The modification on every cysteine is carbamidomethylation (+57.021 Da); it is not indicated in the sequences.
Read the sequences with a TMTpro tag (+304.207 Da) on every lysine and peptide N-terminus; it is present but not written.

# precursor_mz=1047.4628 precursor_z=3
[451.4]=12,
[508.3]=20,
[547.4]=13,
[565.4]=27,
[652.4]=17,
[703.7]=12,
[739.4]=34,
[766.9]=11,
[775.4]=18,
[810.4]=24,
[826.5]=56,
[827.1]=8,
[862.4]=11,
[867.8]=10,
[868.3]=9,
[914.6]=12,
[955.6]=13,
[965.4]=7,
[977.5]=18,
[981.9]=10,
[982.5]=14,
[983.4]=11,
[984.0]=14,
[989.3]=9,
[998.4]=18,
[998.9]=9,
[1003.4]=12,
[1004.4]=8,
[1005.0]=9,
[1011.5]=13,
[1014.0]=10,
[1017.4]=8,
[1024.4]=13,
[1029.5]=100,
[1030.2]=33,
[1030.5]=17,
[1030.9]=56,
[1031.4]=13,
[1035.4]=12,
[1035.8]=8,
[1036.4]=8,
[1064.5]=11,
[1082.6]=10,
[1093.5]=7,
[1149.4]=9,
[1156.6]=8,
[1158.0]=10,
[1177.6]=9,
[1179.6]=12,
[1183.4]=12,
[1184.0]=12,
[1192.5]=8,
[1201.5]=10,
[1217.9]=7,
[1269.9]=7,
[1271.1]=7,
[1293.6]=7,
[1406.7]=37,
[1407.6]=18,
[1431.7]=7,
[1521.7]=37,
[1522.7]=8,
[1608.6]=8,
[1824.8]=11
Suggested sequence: GGGAGGNSDSDNLDSTDCNSESSSGGK
Confidence: 0.99
Theoretical neutral mass: 3139.3729 Da
Mass error: -2.0 ppm
Bonds covered: 20 of 26
Protein: Ankyrin repeat and KH domain-containing protein 1 (ANKHD1, Q8IWZ3)
Species: Homo sapiens
Peak labels: 826.5 [y6]; 1406.7 [b13]; 1521.7 [b14]; 739.4 [y5]; 1030.2 [y17-H2O(2+)]; 565.4 [y3]; 810.4 [y13(2+)]; 508.3 [y2]; 1407.6 [b13 iso1]; 775.4 [b7]; 977.5 [b9]; 652.4 [y4]; 984.0 [b18-H2O(2+)]; 955.6 [y7]; 547.4 [b4]; 1179.6 [b11]; 451.4 [y1]; 1183.4 [y20(2+)]; 703.7 [b13(2+)]; 1064.5 [b10]; 862.4 [b8]; 1824.8 [b17]; 766.9 [y12(2+)]; 981.9 [y16(2+)]; 1082.6 [y18(2+)]; 867.8 [y14(2+)]; 1201.5 [b22(2+)]; 1158.0 [b21(2+)]; 1522.7 [b14 iso1]; 1156.6 [y9]; 1192.5 [b22-H2O(2+)]; 1608.6 [b15]; 1431.7 [y11]; 1093.5 [b20(2+)]; 1293.6 [b12]

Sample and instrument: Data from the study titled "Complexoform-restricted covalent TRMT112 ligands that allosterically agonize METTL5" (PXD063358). organism=Homo sapiens. The sample: strain: Ramos; material: cells; extract: streptavidin enrichment of probe-labelled proteins (protein-directed ABPP); method: TMT multiplex, MS3, Orbitrap; multiplexed conditions: DMSO or competitors FWG-1A, FWG-1B, FWG-2A, FWG-2B (50 µM, 3 h) followed by alkyne probes FWG-3A, FWG-3B, FWG-4A, FWG-4B (10 µM, 1 h); fraction: 03. enzyme=trypsin. Precursor fragmentation: CID. Fragment tolerance: 0.5 m/z.